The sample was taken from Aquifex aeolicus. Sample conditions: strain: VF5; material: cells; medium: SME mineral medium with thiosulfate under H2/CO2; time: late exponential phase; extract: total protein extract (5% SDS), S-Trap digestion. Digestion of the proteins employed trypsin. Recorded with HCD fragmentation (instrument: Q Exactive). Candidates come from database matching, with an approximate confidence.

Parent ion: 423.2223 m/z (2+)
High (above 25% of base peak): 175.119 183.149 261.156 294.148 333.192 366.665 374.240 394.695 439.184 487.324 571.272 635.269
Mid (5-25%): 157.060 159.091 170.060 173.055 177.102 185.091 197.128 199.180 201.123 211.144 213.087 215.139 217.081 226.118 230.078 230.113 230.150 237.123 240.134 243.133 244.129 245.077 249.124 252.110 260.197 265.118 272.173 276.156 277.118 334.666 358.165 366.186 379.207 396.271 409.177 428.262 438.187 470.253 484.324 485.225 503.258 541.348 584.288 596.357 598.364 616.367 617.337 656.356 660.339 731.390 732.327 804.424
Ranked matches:
#1 GGDELINK (confident, 99%)
PTMs: none
Formula: C35H60N10O14
Error: +1.2 ppm
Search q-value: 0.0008
Source protein: Large ribosomal subunit protein uL1 (rplA, O67759)
Taxon: Aquifex aeolicus
Measured neutral mass: 844.430 Da
Termini: one end was not made by the enzyme
Peak labels: y2 = 261.156, y3 = 374.240, y4 = 487.324, b3 = 230.078, y6 = 731.390, y2-NH3 = 244.129, y5 = 616.367